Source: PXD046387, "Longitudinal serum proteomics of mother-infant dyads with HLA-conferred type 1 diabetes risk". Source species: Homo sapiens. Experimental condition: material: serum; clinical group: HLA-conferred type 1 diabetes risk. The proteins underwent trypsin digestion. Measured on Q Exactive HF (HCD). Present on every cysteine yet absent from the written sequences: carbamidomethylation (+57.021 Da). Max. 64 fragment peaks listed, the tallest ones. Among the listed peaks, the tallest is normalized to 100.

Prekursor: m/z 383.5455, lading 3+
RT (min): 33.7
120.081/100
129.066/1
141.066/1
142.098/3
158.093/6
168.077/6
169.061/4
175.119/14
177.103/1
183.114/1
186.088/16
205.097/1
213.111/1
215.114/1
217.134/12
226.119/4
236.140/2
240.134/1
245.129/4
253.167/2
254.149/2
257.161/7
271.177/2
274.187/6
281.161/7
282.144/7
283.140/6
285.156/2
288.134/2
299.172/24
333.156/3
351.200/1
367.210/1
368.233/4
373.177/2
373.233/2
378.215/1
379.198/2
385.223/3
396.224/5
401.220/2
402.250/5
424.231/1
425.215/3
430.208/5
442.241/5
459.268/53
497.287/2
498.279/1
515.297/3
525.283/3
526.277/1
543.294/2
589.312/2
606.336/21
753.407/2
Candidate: QGIPFFGQVR
Conf.: secure, 99%
Next best: none close
Chemical formula: C54H81N15O13
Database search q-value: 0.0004
Protein: Alpha-2-macroglobulin (A2M, P01023)
Protein positions: 361-370
Species: Homo sapiens
Neutral mass: 1147.615 Da
Peak identities:
120.08: immonium F
158.09: a(2)
168.08: b(2)-H2O
169.06: b(2)-NH3
175.12: y(1)
177.10: int. FG-CO
186.09: b(2)
205.10: int. FG
217.13: int. PF-CO
245.13: int. PF
257.16: y(2)-NH3
271.18: a(3)
274.19: y(2)
281.16: b(3)-H2O
282.14: b(3)-NH3
285.16: int. GQV
299.17: b(3)
333.16: int. FGQ
368.23: a(4)
378.22: b(4)-H2O
379.20: b(4)-NH3
385.22: y(3)-NH3
396.22: b(4)
402.25: y(3)
442.24: y(4)-NH3
459.27: y(4)
515.30: a(5)
525.28: b(5)-H2O
543.29: b(5)
589.31: y(5)-NH3
606.34: y(5)
753.41: y(6)